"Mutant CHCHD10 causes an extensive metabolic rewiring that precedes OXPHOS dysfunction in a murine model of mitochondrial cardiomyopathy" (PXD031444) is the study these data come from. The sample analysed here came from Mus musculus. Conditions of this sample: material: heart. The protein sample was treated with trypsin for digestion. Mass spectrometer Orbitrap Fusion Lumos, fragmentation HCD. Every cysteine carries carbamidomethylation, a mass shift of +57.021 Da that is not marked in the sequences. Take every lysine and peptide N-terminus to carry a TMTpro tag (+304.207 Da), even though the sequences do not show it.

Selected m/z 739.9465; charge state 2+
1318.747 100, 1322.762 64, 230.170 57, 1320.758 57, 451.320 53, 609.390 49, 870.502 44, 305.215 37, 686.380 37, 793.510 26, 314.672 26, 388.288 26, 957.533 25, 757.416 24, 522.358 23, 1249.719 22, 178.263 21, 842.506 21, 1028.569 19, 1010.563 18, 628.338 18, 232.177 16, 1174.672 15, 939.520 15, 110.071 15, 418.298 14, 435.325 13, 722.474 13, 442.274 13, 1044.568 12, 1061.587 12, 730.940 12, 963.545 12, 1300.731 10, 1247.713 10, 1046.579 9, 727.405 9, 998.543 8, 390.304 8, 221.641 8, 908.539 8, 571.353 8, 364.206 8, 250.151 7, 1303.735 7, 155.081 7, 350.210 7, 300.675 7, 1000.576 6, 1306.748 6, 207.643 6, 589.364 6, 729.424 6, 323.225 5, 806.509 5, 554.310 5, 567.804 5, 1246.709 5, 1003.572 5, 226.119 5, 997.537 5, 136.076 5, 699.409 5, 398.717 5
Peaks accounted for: 451.320 = y1; 522.358 = y2; 609.390 = y3; 722.474 = y4; 793.510 = y5; 908.539 = y6; 1061.587 = y7; 418.298 = b1; 571.353 = b2; 686.380 = b3; 757.416 = b4; 870.502 = b5; 957.533 = b6; 1028.569 = b7; 1044.568 = y7-17; 939.520 = b6-18; 1010.563 = b7-18; 390.304 = a1; 729.424 = a4; 842.506 = a5; 1000.576 = a7; 730.940 = p-18^2+; 110.071 = immonium H; 305.215 = whole tag
Peptide call: LH[Oxidation]DALSAK - 0.90
Modifications: oxidation on H2
Chemical formula: C53[13C]14H113N13[15N]4O19
Theoretical neutral mass: 1477.8750 Da
Matched intensity: 45%
Bond coverage: 7 of 7
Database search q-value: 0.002
Source protein: Fumarate hydratase, mitochondrial (Fh, P97807)
Protein positions: 211-218
Organism: Mus musculus